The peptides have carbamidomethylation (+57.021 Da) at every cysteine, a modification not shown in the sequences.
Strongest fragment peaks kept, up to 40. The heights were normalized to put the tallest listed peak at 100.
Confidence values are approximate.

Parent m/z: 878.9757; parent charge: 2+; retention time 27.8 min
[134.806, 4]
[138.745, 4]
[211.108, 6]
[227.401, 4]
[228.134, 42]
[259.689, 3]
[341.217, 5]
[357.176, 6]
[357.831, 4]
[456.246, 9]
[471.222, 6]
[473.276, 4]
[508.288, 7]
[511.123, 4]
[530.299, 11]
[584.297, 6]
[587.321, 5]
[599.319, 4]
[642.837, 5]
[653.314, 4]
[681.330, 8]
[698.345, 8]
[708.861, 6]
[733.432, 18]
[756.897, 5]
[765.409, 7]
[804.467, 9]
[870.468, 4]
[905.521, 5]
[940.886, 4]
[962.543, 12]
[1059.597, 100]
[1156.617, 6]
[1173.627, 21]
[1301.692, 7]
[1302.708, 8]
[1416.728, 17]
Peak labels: y4 at 508.288 | y6 at 733.432 | y7 at 804.467 | y8 at 905.521 | y9 at 962.543 | y10 at 1059.597 | y10²⁺ at 530.299 | y11 at 1173.627 | y11²⁺ at 587.321 | y12 at 1301.692 | y13 at 1416.728 | y13²⁺ at 708.861 | y14²⁺ at 765.409 | b2 at 228.134 | b3 at 341.217 | b4 at 456.246 | b5 at 584.297 | b6 at 698.345 | y11-NH3 at 1156.617 | y12-NH3²⁺ at 642.837 | y14-NH3²⁺ at 756.897 | b2-NH3 at 211.108 | b6-NH3 at 681.330 | parent-NH3²⁺ at 870.468 | int. IDQ at 357.176 | int. NIDQ at 471.222
Proposed peptide: LNIDQNPGTAPKYGIR
Est. probability: 90%
Monoisotopic mass: 1755.9268 Da | Precursor mass error: +5.7 ppm | Intensity explained: 88% | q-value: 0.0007 | Protein: Thioredoxin 1 (trxA, P0AA27) | Location: 59-74 | Precursor neutral mass: 1755.937 Da

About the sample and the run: The study's record names Escherichia coli and Saccharomyces cerevisiae. Recorded for this sample: material: recombinant Trx-Pol32 RBM (aa 248-264) fusion protein expressed in E. coli; treatment: in vitro kinase reaction with TAP-tagged Rim11. The digest was prepared with trypsin. The instrument was Orbitrap Exploris 480, and the fragmentation method was HCD.